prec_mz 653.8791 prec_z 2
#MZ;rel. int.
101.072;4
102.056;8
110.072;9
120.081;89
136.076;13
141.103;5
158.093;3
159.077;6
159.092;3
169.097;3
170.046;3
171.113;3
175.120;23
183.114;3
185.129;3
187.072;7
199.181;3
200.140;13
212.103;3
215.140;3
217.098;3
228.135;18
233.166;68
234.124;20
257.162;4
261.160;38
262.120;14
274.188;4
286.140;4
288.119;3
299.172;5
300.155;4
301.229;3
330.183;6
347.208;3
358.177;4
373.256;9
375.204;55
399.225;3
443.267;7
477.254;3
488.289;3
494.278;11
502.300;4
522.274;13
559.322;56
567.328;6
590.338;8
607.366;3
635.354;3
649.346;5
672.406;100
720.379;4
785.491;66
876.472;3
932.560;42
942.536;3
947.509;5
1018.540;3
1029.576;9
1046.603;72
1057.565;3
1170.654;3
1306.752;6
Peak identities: y1 +R 175.120 | y2 +V 274.188 | y3 +V 373.256 | y4 +E 502.300 | y5 +G 559.322 | y6 +I 672.406 | y7 +I 785.491 | y8 +F 932.560 | y9 +N 1046.603 | b2 +FL 261.160 | b3 +N 375.204 | b4 +F 522.274 | b5 +I 635.354 | y1-17 158.093 | y2-17 257.162 | y9-17 1029.576 | b3-17 358.177 | a2 233.166 | a3 347.208 | a4 494.278 | a5 607.366 | precursor 1306.752 | internal GE-28 159.077 | internal IG 171.113 | internal GE 187.072 | internal LN-28 200.140 | internal LN 228.135 | internal NF-28 234.124 | internal NF 262.120 | internal GEV 286.140 | internal IGE 300.155 | internal IGEV 399.225 | internal LNFI 488.289 | imm(E) 102.056 | imm(F) 120.081
Top candidate: FLNFIIGEVVR - high
Molecular formula: C63H99N15O15
Intensity explained: 86%
Taxon: Streptomyces rimosus
Residues whose order the peaks leave open: F1-L2

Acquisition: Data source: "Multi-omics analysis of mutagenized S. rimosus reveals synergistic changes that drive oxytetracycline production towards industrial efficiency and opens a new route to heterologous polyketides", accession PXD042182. The origin of the sample is Streptomyces rimosus subsp. rimosus. Conditions of this sample: material: cells. The enzyme used for digestion was trypsin. MS/MS acquired on Q Exactive HF. Where isotope peaks gave a fragment's charge, it was converted to its singly charged m/z.